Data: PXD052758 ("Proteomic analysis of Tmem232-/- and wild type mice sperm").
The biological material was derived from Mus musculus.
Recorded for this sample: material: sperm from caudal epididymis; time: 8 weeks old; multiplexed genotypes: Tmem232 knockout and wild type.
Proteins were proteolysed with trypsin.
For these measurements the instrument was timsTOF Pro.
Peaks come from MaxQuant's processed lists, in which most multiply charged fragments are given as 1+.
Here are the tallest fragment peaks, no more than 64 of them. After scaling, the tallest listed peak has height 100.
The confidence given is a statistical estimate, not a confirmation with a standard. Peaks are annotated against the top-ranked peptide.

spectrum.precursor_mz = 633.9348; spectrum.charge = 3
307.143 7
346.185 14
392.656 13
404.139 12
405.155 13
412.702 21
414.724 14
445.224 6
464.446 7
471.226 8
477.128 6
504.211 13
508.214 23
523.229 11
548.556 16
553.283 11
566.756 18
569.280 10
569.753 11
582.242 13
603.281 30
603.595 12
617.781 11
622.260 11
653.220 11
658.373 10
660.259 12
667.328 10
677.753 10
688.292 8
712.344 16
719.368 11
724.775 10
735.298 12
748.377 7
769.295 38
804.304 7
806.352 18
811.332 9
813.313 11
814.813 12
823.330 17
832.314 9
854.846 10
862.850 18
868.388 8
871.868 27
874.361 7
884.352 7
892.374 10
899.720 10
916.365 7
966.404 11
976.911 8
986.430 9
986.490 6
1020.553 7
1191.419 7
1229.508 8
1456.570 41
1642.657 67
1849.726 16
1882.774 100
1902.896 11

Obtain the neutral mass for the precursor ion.
1898.783 Da, obtained as 3 × (m/z − 1.00728).

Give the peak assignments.
1642.66 = y12; 1456.57 = y11; 769.30 = y6; 508.21 = y4; 412.70 = b7 2+; 862.85 = y13-NH3 2+; 346.19 = b6-H2O 2+; 660.26 = y10 2+; 813.31 = y12-NH3 2+; 916.37 = y7; 307.14 = y2; 1191.42 = y9

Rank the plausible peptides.
GTVWHKDC(cam)FTC(cam)SNC(cam)K (very strong)

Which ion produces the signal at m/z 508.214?
m/z 508.214, ion y4, the last 4 residues (SNCK), charge 1+.

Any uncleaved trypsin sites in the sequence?
Count: 1. Location: after K6.